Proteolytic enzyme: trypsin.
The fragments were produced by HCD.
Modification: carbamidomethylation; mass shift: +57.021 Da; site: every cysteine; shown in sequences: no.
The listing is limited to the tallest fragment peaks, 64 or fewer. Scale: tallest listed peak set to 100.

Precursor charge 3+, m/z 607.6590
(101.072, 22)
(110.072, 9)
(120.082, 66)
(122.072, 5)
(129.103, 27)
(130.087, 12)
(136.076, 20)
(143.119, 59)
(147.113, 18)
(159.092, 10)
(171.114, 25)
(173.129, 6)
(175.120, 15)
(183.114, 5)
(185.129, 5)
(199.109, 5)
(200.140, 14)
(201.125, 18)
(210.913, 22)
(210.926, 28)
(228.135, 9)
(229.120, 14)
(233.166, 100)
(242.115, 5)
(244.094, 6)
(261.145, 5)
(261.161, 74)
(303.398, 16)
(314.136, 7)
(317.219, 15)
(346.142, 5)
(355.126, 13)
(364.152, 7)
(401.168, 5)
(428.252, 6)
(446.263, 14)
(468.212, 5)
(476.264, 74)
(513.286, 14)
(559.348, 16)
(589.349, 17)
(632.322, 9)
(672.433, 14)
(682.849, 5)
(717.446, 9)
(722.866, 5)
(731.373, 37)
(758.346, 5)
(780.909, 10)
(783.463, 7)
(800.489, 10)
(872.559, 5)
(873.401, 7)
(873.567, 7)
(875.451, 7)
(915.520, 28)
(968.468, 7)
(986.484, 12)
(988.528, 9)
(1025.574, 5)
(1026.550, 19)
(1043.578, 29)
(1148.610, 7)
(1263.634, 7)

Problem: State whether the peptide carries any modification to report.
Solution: The answer is no.

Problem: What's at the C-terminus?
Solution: That is arginine (R).

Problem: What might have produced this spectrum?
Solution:
* FIVPTDSSQEKIPFGR [0.99]

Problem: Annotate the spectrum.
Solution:
101.072,imm(Q)
120.082,imm(F)
171.114,internal PT-CO
175.120,y1
199.109,internal PT
233.166,a2
261.161,b2
314.136,internal PTD
401.168,internal PTDS
476.264,y4
589.349,y5
632.322,y11 2+
682.849,y12 2+
717.446,y6
722.866,y13-NH3 2+
731.373,y13 2+
780.909,y14 2+
1043.578,y9-H2O
1148.610,y10
1263.634,y11

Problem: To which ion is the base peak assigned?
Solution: mz=233.166; ion=a2; description=the first 2 residues (FI), charge 1+, minus CO